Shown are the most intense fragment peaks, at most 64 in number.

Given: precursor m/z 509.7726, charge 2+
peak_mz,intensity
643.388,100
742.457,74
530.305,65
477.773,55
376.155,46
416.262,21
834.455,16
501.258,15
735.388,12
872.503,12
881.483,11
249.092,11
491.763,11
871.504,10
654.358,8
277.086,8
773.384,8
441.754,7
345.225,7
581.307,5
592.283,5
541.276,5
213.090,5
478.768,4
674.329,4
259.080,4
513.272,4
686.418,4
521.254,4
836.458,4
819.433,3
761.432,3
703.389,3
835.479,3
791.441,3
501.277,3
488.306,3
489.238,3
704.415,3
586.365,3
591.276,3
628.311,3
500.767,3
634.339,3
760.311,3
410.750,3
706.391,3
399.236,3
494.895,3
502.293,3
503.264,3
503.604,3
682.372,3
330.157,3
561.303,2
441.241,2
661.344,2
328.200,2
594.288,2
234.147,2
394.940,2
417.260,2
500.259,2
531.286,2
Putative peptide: M[+15.9949]EVLQGLGR (likely, 70%); anything else (unlikely, 30%)
Neutral mass: 1017.531 Da
Matched peaks: 249.092 -> a2; 277.086 -> b2; 328.200 -> y3-NH3; 345.225 -> y3; 376.155 -> b3; 477.773 -> precursor-CH4SO^2; 489.238 -> b4; 500.767 -> precursor-H2O^2; 501.258 -> precursor-NH3^2; 530.305 -> y5; 643.388 -> y6; 742.457 -> y7; 871.504 -> y8

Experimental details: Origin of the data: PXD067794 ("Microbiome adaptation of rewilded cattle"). Source organism: Bos taurus. The study examines the gut microbiome of a herd of rewilded cattle foraging on forest plants, grasses and seaweeds, using metagenomics, metaproteomics and plant DNA sequencing. Faecal samples from one collection period were analysed by metaproteomics to see which forages are digested and how microbial functions look. Conditions of this sample: material: feces; setting: rewilded free-ranging herd, forest and coastal foraging; extract: microbial cell protein, in-gel tryptic digest. Proteolysis was carried out with trypsin. The spectra were recorded on timsTOF Pro.